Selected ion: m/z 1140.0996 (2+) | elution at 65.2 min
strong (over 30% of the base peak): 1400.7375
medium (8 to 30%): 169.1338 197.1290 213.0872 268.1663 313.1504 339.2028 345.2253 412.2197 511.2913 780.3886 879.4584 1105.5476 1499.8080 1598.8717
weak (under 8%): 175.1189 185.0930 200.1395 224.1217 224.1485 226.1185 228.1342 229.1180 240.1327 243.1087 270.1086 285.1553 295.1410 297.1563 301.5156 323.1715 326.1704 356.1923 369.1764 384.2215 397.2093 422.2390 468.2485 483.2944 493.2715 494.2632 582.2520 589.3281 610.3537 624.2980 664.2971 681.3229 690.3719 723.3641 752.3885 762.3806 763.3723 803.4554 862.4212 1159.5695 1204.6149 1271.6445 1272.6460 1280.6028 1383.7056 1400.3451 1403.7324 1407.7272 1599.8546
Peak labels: 175.1189 y1, 345.2253 y3, 1105.5476 y10, 1204.6149 y11, 1400.7375 y13, 1499.8080 y14, 1598.8717 y15, 369.1764 b4, 681.3229 b7, 780.3886 b8, 879.4584 b9, 1383.7056 y13-NH3, 664.2971 b7-NH3, 762.3806 b8-H2O, 169.1338 internal VP-CO, 185.0930 internal PS, 197.1290 internal VP, 200.1395 internal QV-CO, 213.0872 internal PD, 228.1342 internal QV, 229.1180 internal DL, 240.1327 internal PAA, 268.1663 internal VPA, 270.1086 internal GPD, 295.1410 internal PSQ-H2O, 313.1504 internal PSQ, 339.2028 internal VPAA, 412.2197 internal PSQV, 511.2913 internal PSQVV, 624.2980 internal PDPSQV
Top hit: VGPDPSQVVPVVPAAC[+57.0215]VFDLGR
P(correct): 0.90
Monoisotopic mass: 2278.1780 Da; Intensity explained: 73%; Bond coverage: 8 of 21; From protein: P1 family peptidase (OGH68_15050, A0ABY6II09); Residues: 103-124; Species: Streptomyces peucetius

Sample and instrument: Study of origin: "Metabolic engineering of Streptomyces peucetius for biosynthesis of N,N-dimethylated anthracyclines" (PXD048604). Sampled organism(s): Streptomyces peucetius subsp. caesius. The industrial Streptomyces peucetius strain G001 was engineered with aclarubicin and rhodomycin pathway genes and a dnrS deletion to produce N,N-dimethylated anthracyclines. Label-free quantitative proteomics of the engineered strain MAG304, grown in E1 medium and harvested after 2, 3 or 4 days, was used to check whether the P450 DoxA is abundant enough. The peptides result from digestion with trypsin. The mass spectrometer used was Q Exactive HF, with HCD as the fragmentation method.